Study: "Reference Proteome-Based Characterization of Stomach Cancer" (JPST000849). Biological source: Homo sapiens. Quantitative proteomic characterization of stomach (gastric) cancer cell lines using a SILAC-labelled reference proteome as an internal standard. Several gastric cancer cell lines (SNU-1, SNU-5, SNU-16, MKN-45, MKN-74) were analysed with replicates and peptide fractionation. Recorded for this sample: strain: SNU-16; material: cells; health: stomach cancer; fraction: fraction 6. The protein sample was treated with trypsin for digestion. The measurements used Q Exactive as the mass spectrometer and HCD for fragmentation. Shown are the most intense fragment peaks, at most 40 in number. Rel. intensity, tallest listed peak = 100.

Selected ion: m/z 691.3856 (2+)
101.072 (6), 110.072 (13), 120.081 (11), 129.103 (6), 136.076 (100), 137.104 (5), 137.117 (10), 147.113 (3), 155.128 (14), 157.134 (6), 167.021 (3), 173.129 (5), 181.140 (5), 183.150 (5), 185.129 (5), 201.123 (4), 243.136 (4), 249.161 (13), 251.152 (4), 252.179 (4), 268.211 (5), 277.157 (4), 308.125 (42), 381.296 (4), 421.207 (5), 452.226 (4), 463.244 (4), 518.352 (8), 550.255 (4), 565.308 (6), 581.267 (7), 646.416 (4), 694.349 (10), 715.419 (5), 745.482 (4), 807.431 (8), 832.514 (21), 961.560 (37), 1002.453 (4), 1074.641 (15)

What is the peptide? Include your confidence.
SGYIESVQHILK[Label:13C(6)15N(2)]
Certainty: almost certain, 99%
Other possibilities: none in contention

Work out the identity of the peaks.
y1 +K[Label:13C(6)15N(2)] 155.13, y2 +L 268.21, y3 +I 381.30, y4 +H 518.35, y5 +Q 646.42, y6 +V 745.48, y7 +S 832.51, y8 +E 961.56, y9 +I 1074.64, b3 +SGY 308.13, b4 +I 421.21, b5 +E 550.26, y1-H2O 137.12, internal IE 243.14, internal YI-CO 249.16, internal HI 251.15, internal YI 277.16, internal SVQH 452.23, Q immonium 101.07, H immonium 110.07, Y immonium 136.08